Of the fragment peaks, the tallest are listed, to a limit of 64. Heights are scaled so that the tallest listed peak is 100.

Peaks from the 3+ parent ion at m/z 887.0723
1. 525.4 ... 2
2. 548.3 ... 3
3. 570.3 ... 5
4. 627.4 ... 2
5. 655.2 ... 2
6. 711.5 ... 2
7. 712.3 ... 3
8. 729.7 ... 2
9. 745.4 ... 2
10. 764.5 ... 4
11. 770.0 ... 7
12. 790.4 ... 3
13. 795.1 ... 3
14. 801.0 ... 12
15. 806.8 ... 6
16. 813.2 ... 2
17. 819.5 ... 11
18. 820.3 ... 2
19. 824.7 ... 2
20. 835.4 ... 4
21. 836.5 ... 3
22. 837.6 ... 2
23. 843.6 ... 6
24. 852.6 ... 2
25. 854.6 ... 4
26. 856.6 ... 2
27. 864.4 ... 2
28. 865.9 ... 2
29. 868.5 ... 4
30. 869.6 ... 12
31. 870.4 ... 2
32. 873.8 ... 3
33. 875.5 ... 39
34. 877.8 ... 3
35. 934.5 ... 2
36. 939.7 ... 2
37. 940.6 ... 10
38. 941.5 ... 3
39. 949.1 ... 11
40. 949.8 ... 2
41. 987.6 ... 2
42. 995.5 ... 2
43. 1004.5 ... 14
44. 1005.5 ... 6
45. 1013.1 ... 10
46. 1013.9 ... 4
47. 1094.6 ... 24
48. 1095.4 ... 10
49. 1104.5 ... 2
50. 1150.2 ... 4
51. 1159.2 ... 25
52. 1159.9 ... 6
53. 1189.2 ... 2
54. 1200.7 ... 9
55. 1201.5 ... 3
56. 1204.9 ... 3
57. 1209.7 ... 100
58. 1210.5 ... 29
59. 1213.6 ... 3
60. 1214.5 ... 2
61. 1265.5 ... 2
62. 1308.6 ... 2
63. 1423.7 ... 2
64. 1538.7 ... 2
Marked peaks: y5 = 548.3 | y7 = 764.5 | y8 = 835.4 | y13 = 1308.6 | y14²⁺ = 712.3 | y15 = 1538.7 | y15²⁺ = 770.0 | y16²⁺ = 819.5 | y18²⁺ = 949.1 | y19²⁺ = 1013.1 | y20²⁺ = 1094.6 | y21²⁺ = 1159.2 | y22²⁺ = 1209.7 | y22³⁺ = 806.8 | b22²⁺ = 1213.6 | y22-H2O²⁺ = 1200.7 | b6-H2O = 745.4 | b9-NH3 = 1104.5 | b15-H2O²⁺ = 854.6 | y22-H2O³⁺ or y22-NH3³⁺ = 801.0 | b8-H2O or y19-NH3²⁺ = 1004.5
Peptide: LQTEYQQMVDDSSEAVATDKGESK
Match probability: 99%
Modified residues: none | Elemental formula: C109H175N29O46S | Monoisotopic mass: 2658.1967 Da | Precursor error: -0.6 ppm | Backbone bonds with an ion: 13 of 23 | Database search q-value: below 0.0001 | Order taken from the database: L1-Q2, Q7-M8, S12-V16, T18-D19, K20-E22, S23-K24

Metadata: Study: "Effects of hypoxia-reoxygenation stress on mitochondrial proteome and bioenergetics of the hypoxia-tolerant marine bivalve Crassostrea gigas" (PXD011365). The specimen is from Magallana gigas. Sample conditions: material: gill mitochondria; extract: phosphoprotein-enriched mitochondrial proteins. Proteins were cut into peptides with trypsin. Fragmentation type: CID. Fragment masses are of low resolution, good to about 0.5 m/z.